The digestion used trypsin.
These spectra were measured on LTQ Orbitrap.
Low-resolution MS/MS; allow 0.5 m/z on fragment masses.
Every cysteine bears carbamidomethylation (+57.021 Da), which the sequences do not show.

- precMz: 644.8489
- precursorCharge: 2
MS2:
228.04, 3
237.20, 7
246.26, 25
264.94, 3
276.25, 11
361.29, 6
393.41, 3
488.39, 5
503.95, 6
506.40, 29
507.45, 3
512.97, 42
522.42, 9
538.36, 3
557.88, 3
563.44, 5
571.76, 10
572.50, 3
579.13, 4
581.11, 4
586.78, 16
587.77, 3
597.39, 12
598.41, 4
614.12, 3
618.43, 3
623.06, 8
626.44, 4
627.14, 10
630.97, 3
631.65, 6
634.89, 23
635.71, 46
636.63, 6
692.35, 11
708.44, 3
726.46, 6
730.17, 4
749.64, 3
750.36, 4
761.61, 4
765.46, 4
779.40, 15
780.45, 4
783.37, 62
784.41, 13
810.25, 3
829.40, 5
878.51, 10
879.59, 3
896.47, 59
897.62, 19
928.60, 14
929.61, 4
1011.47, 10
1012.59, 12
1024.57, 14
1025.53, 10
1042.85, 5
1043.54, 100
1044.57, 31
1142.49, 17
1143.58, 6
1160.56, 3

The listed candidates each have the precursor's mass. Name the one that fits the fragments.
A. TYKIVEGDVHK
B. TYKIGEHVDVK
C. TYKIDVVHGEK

B, sequence TYKIGEHVDVK. The number of matched b and y ions is 9 for A, 19 for B and 11 for C.

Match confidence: 99%
Labelled peaks:
237.20 a2
246.26 y2
361.29 y3
488.39 b4-18
506.40 b4
507.45 b4 13C
512.97 y9(2+)
522.42 b9(2+)
563.44 b5
571.76 b10(2+)
597.39 y5
598.41 y5 13C
635.71 precursor-18(2+)
692.35 b6
708.44 y6-18
726.46 y6
765.46 y7-18
783.37 y7
784.41 y7 13C
829.40 b7
878.51 y8-18
879.59 y8-18 13C
896.47 y8
897.62 y8 13C
928.60 b8
929.61 b8 13C
1024.57 y9
1043.54 b9
1044.57 b9 13C
1142.49 b10
1143.58 b10 13C